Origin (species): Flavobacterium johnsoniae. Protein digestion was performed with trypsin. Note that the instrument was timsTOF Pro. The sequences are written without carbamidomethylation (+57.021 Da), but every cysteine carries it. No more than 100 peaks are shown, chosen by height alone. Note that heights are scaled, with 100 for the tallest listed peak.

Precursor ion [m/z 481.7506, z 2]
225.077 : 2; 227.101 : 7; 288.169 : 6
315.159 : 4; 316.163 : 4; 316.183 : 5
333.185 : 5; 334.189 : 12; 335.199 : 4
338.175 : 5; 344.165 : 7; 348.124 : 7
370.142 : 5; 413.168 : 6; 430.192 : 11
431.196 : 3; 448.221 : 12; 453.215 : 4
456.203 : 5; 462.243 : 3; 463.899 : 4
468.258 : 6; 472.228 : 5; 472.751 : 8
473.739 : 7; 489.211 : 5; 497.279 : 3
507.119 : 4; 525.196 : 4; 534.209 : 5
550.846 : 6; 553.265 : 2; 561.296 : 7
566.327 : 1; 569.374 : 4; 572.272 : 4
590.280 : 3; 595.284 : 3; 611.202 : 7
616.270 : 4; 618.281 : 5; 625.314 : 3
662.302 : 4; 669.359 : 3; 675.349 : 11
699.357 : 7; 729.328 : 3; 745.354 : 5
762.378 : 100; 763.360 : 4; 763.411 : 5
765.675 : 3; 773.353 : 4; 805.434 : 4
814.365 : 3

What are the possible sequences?
SISNLDWK
P(correct): 0.95
Next best: -

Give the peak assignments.
y6: 762.378
y3: 448.221
y5: 675.349
int(SNLD): 430.192
precursor-H2O++: 472.751
y4: 561.296
y6-NH3: 745.354
y5++: 338.175
y2-NH3: 316.163
int(SNLD) 13C: 431.196
b5-H2O: 497.279

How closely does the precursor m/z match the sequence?
The theoretical value, m/z 481.7507, yields a relative error of -0.3 ppm.